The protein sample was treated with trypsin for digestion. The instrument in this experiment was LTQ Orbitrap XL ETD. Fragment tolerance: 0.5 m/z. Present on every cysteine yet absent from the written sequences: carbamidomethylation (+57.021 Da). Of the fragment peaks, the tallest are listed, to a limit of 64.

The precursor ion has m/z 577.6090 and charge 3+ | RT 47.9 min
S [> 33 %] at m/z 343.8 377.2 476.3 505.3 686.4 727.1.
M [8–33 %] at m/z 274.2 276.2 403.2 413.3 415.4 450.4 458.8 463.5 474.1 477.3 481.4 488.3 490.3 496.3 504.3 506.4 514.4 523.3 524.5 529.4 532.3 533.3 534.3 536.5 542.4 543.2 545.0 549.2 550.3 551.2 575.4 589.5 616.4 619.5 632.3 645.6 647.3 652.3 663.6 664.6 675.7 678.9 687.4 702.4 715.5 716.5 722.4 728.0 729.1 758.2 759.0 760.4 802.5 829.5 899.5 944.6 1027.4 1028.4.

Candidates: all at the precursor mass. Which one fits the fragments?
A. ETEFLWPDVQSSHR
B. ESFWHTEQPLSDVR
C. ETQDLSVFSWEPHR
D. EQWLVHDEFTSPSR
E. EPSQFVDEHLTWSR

Candidate B. How many b and y ions does each candidate match? 2 for A, 10 for B, 3 for C, 2 for D and 3 for E.

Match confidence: 0.99
Fragment ions: 274.2 y2 | 343.8 y6(2+) | 476.3 y4 | 523.3 b8(2+) or y9(2+) | 532.3 b4-18 | 533.3 b4-18 isotope | 589.5 y5 | 686.4 y6 | 758.2 y12(2+)